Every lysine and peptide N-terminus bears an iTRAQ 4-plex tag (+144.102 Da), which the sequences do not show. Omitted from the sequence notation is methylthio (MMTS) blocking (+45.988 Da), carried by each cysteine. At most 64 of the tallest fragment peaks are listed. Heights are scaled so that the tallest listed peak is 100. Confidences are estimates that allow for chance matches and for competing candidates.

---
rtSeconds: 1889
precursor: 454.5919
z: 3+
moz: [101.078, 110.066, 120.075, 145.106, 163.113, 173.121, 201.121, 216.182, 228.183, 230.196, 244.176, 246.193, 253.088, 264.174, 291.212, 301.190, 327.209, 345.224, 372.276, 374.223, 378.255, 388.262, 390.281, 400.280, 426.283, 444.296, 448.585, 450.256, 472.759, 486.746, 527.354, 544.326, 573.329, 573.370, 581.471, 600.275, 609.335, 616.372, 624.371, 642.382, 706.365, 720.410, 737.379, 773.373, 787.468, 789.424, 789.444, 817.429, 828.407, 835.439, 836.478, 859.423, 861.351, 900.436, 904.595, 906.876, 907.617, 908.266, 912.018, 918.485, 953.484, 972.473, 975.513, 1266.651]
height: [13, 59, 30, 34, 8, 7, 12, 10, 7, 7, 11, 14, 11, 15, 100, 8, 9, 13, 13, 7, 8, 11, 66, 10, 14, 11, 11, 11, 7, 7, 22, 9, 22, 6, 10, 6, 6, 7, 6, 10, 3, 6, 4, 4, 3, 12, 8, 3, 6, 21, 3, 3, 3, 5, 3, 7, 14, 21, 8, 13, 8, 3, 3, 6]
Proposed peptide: VTVEFDHVK
Match confidence: confident
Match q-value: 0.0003 | Observed mass: 1360.754 Da
Peak labels:
- 201.121: int(TV)
- 216.182: a1
- 244.176: b1
- 264.174: y3^2+
- 291.212: y1
- 327.209: b2-H2O
- 345.224: b2
- 390.281: y2
- 426.283: b3-H2O
- 444.296: b3
- 448.585: p-H2O^3+
- 486.746: b7^2+
- 573.329: b4
- 642.382: y4
- 720.410: b5
- 789.444: y5
- 817.429: b6-H2O
- 835.439: b6
- 918.485: y6
- 972.473: b7

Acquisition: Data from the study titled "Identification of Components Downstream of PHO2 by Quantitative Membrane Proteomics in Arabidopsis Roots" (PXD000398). The origin of the sample is Arabidopsis thaliana. Root membrane proteins were digested with trypsin, labelled with iTRAQ 4-plex and fractionated by SCX. LC-MS/MS ran on a Waters Q-TOF Premier (replicate 1) or an AB SCIEX TripleTOF 5600 (replicates 2 and 3). Recorded for this sample: material: root; fraction: SCX fraction 48. The digest was prepared with trypsin. The mass spectrometer used for acquisition was TripleTOF 5600.